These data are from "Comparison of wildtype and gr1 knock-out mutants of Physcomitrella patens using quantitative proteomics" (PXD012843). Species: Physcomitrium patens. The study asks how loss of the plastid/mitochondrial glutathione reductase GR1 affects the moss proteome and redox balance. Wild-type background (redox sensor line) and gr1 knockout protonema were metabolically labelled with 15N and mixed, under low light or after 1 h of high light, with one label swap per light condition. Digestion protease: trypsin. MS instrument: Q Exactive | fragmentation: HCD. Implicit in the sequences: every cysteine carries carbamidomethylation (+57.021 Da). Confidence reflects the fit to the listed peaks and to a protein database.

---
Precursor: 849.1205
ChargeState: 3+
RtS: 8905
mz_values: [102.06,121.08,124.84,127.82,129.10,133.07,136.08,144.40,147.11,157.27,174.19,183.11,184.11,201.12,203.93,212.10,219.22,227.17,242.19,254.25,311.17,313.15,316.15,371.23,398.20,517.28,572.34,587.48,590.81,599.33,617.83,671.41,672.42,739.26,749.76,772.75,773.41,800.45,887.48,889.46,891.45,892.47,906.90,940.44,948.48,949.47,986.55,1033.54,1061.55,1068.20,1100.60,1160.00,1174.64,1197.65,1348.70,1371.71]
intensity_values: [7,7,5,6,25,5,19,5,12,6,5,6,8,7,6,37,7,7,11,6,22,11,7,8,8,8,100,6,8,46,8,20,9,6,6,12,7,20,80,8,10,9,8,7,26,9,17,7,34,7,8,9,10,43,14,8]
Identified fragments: 147.11 [y1 +K]; 572.34 [y5]; 671.41 [y6 +V]; 800.45 [y7 +E]; 887.48 [y8 +S]; 986.55 [y9 +V]; 1100.60 [y10 +N]; 1197.65 [y11 +P]; 599.33 [y11++]; 1371.71 [y13 +SS]; 892.47 [y17++]; 242.19 [b2 +LK]; 371.23 [b3 +E]; 891.45 [b7]; 948.48 [b8 +G]; 1061.55 [b9 +I]; 1174.64 [b10 +L]; 1348.70 [b12 +SS]; 129.10 [y1-H2O]; 590.81 [y11-NH3++]; 183.11 [LS-H2O internal]; 184.11 [PN-CO internal]; 201.12 [LS internal]; 212.10 [PN internal]; 227.17 [IL internal]; 311.17 [PNV internal]; 313.15 [PSQ internal]; 316.15 [VSE internal]; 398.20 [SPNV internal]; 102.06 [E immonium]; 136.08 [Y immonium]
Rank 1: LKEEYVEGILSSPNVSEVPSQLK
Estimated probability: 99%
Mods: none; Error: +2.9 ppm; Share of listed intensity explained: 79%; Bonds covered: 15 of 22; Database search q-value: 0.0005; Protein match: Plastid lipid-associated protein/fibrillin conserved domain-containing protein (LOC112287534, A0A7I3ZYK4); Protein positions: 222-244; Organism: Physcomitrium patens; Stretches of unproven order: L1-K2, E4-V6, P19-L22